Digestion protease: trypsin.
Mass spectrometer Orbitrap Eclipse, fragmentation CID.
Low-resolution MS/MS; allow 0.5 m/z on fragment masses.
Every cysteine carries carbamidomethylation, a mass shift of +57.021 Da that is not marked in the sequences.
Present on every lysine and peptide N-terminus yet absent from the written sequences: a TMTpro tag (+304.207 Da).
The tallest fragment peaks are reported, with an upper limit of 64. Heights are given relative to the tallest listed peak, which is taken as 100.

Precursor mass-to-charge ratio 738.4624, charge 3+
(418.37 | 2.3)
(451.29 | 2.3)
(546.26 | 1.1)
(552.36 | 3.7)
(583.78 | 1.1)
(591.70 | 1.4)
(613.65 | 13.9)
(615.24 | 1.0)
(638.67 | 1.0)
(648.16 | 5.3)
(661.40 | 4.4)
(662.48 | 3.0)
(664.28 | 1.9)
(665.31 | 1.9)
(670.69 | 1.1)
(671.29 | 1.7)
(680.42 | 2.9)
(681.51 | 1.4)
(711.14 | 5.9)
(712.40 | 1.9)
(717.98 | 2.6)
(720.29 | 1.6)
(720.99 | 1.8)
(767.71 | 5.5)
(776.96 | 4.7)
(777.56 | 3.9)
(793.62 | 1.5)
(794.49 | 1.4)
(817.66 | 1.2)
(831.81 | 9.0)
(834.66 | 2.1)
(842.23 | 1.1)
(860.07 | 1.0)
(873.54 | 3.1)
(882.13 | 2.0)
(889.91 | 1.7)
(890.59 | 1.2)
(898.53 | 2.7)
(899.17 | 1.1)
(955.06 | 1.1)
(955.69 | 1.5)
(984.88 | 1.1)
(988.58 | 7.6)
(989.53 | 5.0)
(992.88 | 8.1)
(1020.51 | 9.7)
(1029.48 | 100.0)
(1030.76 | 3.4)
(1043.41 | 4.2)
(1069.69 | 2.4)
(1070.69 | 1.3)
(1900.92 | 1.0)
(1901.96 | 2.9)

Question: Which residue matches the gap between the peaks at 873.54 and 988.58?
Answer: A residue mass of 115.03, that of aspartate (D), matches the observed gap of 115.04.

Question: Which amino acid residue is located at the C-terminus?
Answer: That is lysine (K).

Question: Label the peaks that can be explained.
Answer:
613.65 y5++
831.81 b9++
988.58 b6
711.14 b7++
767.71 b8++
989.53 b6 isotope
776.96 y8++
661.40 b3
552.36 y2
873.54 b5
680.42 y3
898.53 y10++
451.29 y1
418.37 b1
834.66 y9++
681.51 y3 isotope

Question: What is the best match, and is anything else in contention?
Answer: LQDLVDKLQTK
Estimated confidence: 0.99